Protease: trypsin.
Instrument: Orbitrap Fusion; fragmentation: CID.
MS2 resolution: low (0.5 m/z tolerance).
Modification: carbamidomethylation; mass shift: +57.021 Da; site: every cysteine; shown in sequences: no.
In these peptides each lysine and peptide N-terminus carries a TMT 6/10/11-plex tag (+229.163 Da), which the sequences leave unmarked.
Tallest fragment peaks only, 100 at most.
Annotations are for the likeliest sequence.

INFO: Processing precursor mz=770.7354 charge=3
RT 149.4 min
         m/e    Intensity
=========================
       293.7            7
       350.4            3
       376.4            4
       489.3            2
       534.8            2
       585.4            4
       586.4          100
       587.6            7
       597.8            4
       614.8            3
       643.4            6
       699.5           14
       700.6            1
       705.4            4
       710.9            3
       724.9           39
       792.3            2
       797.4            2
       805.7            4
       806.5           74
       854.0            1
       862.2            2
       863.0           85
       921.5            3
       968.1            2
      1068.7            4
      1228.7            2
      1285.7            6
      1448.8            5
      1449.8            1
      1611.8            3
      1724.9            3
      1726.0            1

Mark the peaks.
293.7,y3^2+
350.4,y4^2+
376.4,y1
534.8,b8^2+
586.4,y3
587.6,y3 iso1
614.8,b9^2+
643.4,b10^2+
699.5,y4
700.6,y4 iso1
705.4,b5
724.9,b11^2+
806.5,b6 or b12^2+
863.0,b13^2+
921.5,b7
1068.7,b8
1228.7,b9
1285.7,b10
1448.8,b11
1449.8,b11 iso1
1611.8,b12
1724.9,b13
1726.0,b13 iso1

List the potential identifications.
1) FGGDVTDFCGYYLPIK, 0.99

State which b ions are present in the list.
b5, b7, b8, b9, b10, b11, b12 and b13.

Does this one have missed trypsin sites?
Count: 0.